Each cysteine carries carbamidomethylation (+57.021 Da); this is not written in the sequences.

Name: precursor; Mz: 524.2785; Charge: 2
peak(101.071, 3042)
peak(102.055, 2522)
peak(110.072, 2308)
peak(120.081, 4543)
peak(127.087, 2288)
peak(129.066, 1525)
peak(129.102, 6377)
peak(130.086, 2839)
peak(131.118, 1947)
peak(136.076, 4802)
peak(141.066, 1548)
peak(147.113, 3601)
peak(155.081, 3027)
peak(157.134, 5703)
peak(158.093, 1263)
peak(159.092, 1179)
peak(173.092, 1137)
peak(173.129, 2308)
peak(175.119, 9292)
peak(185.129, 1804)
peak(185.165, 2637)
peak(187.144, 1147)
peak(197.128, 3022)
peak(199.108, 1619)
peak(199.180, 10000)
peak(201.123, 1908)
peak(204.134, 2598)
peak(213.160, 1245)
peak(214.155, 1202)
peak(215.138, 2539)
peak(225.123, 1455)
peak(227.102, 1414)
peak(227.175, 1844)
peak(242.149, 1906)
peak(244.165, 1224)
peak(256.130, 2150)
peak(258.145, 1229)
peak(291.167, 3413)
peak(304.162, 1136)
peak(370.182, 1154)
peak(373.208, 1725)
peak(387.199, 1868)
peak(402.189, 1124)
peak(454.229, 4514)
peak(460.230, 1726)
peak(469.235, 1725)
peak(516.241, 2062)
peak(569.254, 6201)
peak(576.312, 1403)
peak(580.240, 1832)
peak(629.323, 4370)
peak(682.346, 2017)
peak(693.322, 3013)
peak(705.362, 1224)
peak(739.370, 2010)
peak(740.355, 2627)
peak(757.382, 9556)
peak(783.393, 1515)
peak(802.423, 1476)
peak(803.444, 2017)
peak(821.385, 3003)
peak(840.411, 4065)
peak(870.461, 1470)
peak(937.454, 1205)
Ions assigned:
101.071 → immonium Q
102.055 → immonium E
158.093 → y1-NH3
175.119 → y1
199.180 → a2
227.175 → b2
304.162 → y2
387.199 → y3-CH4SO
402.189 → y6-H2O(2+)
516.241 → y4-CH4SO
580.240 → y4
629.323 → y5-CH4SO
693.322 → y5
757.382 → y6-CH4SO
821.385 → y6
Shortlist:
#1 IIQLEM(+15.99)ER (secure)
Modified residues: oxidation on M6 | Molecular formula: C44H78N12O15S | Calculated monoisotopic mass: 1046.5430 Da | Intensity explained: 33% | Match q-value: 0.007 | From protein: Clp R domain-containing protein (PHATR_25856, B5Y5I5) | Residues: 516-523 | Organism: Phaeodactylum tricornutum

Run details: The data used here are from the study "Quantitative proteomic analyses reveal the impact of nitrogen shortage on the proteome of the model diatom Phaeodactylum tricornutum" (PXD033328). The specimen is from Phaeodactylum tricornutum. The sample: strain: Pt1 CCMP2561; material: cells; time: 7 days. Enzyme: trypsin. For these measurements the instrument was Q Exactive HF and fragmentation was done by HCD.